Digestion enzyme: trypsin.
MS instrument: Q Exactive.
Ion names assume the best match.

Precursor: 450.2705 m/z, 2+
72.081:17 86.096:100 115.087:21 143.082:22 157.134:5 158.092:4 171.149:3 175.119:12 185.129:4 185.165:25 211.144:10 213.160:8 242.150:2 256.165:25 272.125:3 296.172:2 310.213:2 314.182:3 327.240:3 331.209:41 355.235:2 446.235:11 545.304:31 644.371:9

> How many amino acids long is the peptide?
Length: 9 residues.

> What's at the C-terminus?
R = arginine.

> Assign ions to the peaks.
- y(1) +R, 175.119
- y(3) +GV, 331.209
- y(4) +N(+0.98), 446.235
- y(5) +V, 545.304
- y(6) +V, 644.371
- b(2) +AA, 143.082
- b(3) +L, 256.165
- b(4) +V, 355.235
- y(1)-NH3, 158.092
- y(3)-NH3, 314.182
- a(2), 115.087
- a(4), 327.240
- int(AL-CO), 157.134
- int(AL), 185.129
- int(LV-CO), 185.165
- int(LV), 213.160
- int(VN(+0.98)G), 272.125
- immonium V, 72.081
- immonium L/I, 86.096

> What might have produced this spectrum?
AALVVN(+0.98)GVR - firm, 99%